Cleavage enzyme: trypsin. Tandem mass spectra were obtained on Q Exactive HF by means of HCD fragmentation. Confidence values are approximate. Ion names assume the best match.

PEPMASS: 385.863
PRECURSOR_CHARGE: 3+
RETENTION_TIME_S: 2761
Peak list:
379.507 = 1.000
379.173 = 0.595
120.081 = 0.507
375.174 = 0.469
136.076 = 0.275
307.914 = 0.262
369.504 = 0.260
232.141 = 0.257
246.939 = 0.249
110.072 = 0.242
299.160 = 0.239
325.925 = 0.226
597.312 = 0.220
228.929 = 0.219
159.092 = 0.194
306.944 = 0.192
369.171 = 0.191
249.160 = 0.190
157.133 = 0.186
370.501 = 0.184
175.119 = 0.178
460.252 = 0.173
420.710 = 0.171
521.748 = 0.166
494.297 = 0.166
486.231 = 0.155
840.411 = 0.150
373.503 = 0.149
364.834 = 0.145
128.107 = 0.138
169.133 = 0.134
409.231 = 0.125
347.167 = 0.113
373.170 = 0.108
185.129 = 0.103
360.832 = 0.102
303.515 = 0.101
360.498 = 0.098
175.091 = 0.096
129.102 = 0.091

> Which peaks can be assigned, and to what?
110.072 H immonium, 157.133 a2, 159.092 W immonium, 175.119 y1, 185.129 b2, 232.141 y2, 299.160 y5++, 347.167 y3, 420.710 y7++, 460.252 y4, 486.231 y8++, 521.748 y9++, 597.312 y5, 840.411 y7

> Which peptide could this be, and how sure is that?
IAMGWHLDGR (prob. 99%)

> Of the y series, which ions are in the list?
y1, y2, y3, y4, y5, y7, y8 and y9.